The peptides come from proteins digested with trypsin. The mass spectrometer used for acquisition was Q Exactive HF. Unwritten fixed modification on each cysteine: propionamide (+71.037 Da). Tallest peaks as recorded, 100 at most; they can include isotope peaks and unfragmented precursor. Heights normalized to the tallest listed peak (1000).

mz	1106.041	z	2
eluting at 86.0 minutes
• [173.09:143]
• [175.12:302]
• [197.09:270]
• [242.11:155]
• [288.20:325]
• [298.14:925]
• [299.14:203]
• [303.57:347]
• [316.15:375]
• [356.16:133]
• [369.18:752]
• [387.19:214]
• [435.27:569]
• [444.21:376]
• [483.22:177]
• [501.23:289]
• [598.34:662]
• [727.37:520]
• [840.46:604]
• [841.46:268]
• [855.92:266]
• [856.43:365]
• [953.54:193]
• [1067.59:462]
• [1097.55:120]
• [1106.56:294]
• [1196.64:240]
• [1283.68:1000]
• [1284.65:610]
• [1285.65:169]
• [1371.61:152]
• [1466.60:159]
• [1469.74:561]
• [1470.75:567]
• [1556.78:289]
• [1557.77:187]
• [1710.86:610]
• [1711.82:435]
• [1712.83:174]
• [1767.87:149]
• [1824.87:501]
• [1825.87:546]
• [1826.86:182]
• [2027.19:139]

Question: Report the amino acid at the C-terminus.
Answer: Arginine, R.

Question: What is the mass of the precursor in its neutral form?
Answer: 2210.067 Da [(m/z − 1.00728) × 2].

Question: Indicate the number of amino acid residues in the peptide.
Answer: Peptide length = 20 residues.

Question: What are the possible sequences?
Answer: {"[Acetyl]-TATAGGPGSWSENILEYFLR": "firm"}

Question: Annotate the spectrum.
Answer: 173.09 AT internal, 175.12 y(1)+, 197.09 b(2)-H2O+, 242.11 PGS internal, 288.20 y(2)+, 298.14 b(3)-H2O+, 316.15 b(3)+, 369.18 b(4)-H2O+, 387.19 b(4)+, 435.27 y(3)+, 444.21 b(5)+, 483.22 b(6)-H2O+, 501.23 b(6)+, 598.34 y(4)+, 727.37 y(5)+, 840.46 y(6)+, 841.46 y(6)+ iso1, 855.92 y(14)++, 856.43 y(14)++ iso1, 953.54 y(7)+, 1067.59 y(8)+, 1097.55 precursor-NH3++, 1196.64 y(9)+, 1283.68 y(10)+, 1371.61 b(14)+, 1469.74 y(11)+, 1470.75 y(11)+ iso1, 1556.78 y(12)+, 1557.77 y(12)+ iso1, 1710.86 y(14)+, 1767.87 y(15)+, 1824.87 y(16)+, 1825.87 y(16)+ iso1